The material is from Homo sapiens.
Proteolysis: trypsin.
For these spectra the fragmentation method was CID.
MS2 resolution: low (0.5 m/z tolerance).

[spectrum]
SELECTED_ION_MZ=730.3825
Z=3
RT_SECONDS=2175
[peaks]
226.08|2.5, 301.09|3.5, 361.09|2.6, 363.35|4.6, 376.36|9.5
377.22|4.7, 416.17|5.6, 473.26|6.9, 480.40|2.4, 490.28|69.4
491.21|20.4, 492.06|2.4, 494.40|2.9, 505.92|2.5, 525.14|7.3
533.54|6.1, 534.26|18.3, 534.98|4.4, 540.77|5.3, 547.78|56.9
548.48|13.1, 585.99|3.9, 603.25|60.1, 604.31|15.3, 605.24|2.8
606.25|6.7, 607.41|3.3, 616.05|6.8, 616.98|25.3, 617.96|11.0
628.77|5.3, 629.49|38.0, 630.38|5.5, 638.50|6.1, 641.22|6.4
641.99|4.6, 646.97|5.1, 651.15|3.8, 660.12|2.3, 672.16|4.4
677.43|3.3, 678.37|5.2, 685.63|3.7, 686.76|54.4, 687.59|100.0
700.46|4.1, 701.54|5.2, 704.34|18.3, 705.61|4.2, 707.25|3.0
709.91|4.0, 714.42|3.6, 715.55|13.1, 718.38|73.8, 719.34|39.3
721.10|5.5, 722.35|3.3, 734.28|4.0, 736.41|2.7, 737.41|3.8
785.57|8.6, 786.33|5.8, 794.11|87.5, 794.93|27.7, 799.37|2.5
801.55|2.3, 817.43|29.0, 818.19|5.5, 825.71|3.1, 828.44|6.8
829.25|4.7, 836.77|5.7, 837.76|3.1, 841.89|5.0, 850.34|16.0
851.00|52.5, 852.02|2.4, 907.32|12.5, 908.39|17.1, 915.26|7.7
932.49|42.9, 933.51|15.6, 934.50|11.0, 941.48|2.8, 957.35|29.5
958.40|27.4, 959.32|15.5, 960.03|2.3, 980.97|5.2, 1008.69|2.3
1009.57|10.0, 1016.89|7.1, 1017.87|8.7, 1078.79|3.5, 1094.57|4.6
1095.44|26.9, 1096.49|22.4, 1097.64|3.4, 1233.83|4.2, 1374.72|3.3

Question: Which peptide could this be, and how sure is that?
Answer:
1) [TMT6plex]-MELEPQHYDVDINK[TMT6plex] - 0.99

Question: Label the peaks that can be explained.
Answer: 794.11 -> y11 2+ or b11 2+; 718.38 -> y4; 490.28 -> y2; 603.25 -> b3 or y3; 547.78 -> b7 2+; 686.76 -> b9 2+; 932.49 -> y6; 719.34 -> y4 13C; 629.49 -> b8 2+; 957.35 -> b6; 817.43 -> y5; 1095.44 -> y7; 616.98 -> y8 2+; 1096.49 -> y7 13C; 491.21 -> y2 13C; 704.34 -> a4; 850.34 -> y12 2+ or b12 2+; 933.51 -> y6 13C; 548.48 -> y7 2+; 907.32 -> b13 2+; 376.36 -> y1; 1094.57 -> b7; 736.41 -> b10 2+; 361.09 -> b1

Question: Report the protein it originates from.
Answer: Pleckstrin homology domain-containing family A member 6 (PLEKHA6, Q9Y2H5), residues 903 to 916.

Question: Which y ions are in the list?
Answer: y1, y2, y4, y5, y6, y7 and y8.